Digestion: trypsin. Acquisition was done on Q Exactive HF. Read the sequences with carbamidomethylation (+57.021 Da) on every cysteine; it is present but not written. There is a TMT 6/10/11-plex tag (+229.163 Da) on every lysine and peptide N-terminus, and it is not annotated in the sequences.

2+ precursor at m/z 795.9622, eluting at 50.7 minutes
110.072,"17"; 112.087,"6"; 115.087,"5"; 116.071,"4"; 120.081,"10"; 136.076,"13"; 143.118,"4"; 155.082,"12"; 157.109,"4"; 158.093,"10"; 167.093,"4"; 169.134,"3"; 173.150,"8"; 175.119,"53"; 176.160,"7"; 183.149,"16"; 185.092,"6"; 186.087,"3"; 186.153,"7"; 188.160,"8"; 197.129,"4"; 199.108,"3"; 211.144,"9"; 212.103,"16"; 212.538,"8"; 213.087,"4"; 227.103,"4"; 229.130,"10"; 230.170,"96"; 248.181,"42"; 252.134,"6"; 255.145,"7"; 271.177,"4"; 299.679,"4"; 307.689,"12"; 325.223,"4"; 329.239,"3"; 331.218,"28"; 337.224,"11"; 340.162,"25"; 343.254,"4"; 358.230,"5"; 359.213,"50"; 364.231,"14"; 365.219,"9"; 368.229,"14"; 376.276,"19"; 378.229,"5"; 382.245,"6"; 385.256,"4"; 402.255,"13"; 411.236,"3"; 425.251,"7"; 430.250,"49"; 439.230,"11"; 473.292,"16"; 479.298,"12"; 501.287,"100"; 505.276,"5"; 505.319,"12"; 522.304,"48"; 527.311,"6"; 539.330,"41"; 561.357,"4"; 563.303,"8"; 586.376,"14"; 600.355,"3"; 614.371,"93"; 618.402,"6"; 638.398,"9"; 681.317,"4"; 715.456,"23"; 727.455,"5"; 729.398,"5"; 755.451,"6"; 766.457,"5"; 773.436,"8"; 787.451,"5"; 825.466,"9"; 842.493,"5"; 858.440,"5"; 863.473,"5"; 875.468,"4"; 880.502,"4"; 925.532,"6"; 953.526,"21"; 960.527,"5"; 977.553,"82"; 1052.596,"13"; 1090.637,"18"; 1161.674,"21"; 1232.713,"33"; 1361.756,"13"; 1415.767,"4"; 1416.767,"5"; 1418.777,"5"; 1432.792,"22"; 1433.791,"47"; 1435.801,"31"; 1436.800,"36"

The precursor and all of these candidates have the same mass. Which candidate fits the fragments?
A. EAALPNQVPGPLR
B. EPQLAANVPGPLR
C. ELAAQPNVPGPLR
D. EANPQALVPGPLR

Choice A (EAALPNQVPGPLR).

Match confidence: almost certain, 99%
Peak labels: 175.119: y1, 385.256: y3, 539.330: y5, 638.398: y6, 766.457: y7, 880.502: y8, 977.553: y9, 1090.637: y10, 1161.674: y11, 1232.713: y12, 359.213: b1, 430.250: b2, 501.287: b3, 614.371: b4, 825.466: b6, 953.526: b7, 1052.596: b8, 157.109: y1-H2O, 158.093: y1-NH3, 271.177: y2-NH3, 368.229: y3-NH3, 425.251: y4-NH3, 522.304: y5-NH3, 863.473: y8-NH3, 960.527: y9-NH3, 331.218: a1, 402.255: a2, 473.292: a3, 586.376: a4, 925.532: a7, 787.451: precursor-NH3++, 155.082: PG internal, 169.134: VP-CO internal, 183.149: LP-CO internal, 197.129: VP internal, 211.144: LP internal, 212.103: PN internal, 252.134: PGP internal, 340.162: PNQ internal, 365.219: PGPL internal, 439.230: PNQV internal, 112.087: immonium R-NH3, 230.170: tag ion